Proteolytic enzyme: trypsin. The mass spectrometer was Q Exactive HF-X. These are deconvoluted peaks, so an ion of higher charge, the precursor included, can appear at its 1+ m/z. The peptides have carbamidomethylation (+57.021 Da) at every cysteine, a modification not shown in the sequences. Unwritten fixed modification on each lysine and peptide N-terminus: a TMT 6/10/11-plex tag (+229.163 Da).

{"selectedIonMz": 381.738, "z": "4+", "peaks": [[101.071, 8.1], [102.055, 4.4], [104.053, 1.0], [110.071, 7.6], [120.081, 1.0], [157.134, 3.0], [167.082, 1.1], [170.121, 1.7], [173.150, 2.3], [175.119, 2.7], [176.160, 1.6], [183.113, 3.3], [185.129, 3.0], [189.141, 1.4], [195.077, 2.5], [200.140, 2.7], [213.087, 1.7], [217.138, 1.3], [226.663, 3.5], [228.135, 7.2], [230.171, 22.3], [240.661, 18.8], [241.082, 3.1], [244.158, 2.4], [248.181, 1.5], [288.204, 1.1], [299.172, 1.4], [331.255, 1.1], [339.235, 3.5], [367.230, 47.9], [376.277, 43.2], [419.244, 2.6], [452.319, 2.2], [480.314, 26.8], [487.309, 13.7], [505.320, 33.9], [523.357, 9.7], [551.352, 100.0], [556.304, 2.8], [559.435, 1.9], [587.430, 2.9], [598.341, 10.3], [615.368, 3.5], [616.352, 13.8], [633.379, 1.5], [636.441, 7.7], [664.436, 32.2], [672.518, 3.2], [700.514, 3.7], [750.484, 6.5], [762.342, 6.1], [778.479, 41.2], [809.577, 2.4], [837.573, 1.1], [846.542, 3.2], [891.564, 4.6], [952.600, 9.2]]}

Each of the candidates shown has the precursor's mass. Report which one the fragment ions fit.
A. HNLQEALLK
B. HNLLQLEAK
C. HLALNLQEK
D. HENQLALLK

Best fit: C

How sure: almost certain
Fragment ions: 376.277 [y1]; 505.320 [y2]; 633.379 [y3]; 367.230 [b1]; 480.314 [b2]; 240.661 [b2^2]; 551.352 [b3]; 664.436 [b4]; 778.479 [b5]; 891.564 [b6]; 487.309 [y2-H2O]; 244.158 [y2-H2O^2]; 615.368 [y3-H2O]; 616.352 [y3-NH3]; 339.235 [a1]; 452.319 [a2]; 523.357 [a3]; 636.441 [a4]; 750.484 [a5]; 157.134 [internal LA-CO]; 185.129 [internal LA]; 200.140 [internal LN-CO]; 228.135 [internal LN]; 299.172 [internal ALN]; 101.071 [immonium Q]; 102.055 [immonium E]; 110.071 [immonium H]; 230.171 [whole tag]